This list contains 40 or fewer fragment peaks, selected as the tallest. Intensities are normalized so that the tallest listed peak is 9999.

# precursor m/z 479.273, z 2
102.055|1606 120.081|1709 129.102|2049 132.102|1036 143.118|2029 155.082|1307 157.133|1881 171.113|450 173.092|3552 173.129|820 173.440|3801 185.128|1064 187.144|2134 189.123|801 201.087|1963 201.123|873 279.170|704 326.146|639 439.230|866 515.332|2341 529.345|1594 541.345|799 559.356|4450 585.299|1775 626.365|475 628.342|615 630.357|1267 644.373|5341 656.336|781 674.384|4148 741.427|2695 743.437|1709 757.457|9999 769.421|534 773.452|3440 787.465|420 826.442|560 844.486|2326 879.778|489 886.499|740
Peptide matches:
- AELDRALGI, 99%
PTMs: none; Formula: C41H72N12O14; Backbone bonds with an ion: 8 of 8; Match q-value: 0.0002; Precursor neutral mass: 956.531 Da
Fragment ions:
102.055|1606(imm(E)) 120.081|1709(?) 129.102|2049(?) 132.102|1036(y1) 143.118|2029(?) 155.082|1307(?) 157.133|1881(?) 171.113|450(y2-H2O) 173.092|3552(a2) 173.129|820(?) 173.440|3801(?) 185.128|1064(?) 187.144|2134(?) 189.123|801(y2) 201.087|1963(b2) 201.123|873(?) 279.170|704(?) 326.146|639(?) 439.230|866(?) 515.332|2341(?) 529.345|1594(y5) 541.345|799(?) 559.356|4450(?) 585.299|1775(b5) 626.365|475(y6-H2O) 628.342|615(a6) 630.357|1267(?) 644.373|5341(y6) 656.336|781(b6) 674.384|4148(?) 741.427|2695(a7) 743.437|1709(?) 757.457|9999(y7) 769.421|534(b7) 773.452|3440(?) 787.465|420(?) 826.442|560(b8) 844.486|2326(?) 879.778|489(?) 886.499|740(y8)

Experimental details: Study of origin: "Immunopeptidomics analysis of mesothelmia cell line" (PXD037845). Sample origin: Homo sapiens. Which protease was used? None; the peptides were measured undigested. The mass spectrometer used for acquisition was Orbitrap Fusion.